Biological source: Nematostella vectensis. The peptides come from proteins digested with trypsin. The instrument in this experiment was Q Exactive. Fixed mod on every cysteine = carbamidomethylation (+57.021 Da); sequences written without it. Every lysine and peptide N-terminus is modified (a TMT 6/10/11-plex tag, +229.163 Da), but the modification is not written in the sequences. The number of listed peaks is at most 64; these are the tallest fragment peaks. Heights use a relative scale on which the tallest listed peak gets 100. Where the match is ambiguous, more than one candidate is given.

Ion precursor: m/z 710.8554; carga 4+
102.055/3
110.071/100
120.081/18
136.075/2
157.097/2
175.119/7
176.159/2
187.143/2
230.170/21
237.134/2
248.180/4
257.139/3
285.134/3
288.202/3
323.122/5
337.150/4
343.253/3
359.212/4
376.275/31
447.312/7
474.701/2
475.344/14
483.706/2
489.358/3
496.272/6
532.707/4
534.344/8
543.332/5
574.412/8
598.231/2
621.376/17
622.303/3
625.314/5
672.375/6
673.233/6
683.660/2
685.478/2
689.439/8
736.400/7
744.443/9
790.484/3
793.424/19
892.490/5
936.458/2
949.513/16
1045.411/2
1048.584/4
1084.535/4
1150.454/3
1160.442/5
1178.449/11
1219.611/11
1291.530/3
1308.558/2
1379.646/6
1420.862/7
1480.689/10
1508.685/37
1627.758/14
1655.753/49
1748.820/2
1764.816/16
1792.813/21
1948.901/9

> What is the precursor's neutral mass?
Neutral mass: 2839.392 Da; formula: (m/z − 1.00728) × 4.

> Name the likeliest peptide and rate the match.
{"LAEEFREDCEFHVGVGDSSAK": "almost certain, 99%"}

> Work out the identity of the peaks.
ion	m/z
Imm-E	102.055
Imm-H	110.071
Imm-F	120.081
VG internal	157.097
tag ion	230.170
HV internal	237.134
FH-CO internal	257.139
FH internal	285.134
b(1)+	343.253
y(1)+	376.275
y(2)+	447.312
y(3)+	534.344
b(3)+	543.332
y(4)+	621.376
b(4)+	672.375
y(5)+	736.400
y(6)+	793.424
y(7)+	892.490
y(8)+	949.513
y(9)+	1048.584
b(8)+	1219.611
b(9)+	1379.646
a(10)+	1480.689
b(10)+	1508.685
a(11)+	1627.758
b(11)+	1655.753
a(12)+	1764.816
b(12)+	1792.813
b(14)+	1948.901

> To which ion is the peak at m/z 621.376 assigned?
The m/z 621.376 peak is y(4)+, meaning the last 4 residues (SSAK), charge 1+.

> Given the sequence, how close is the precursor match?
theoretical_mz=710.8536; error=+2.5 ppm.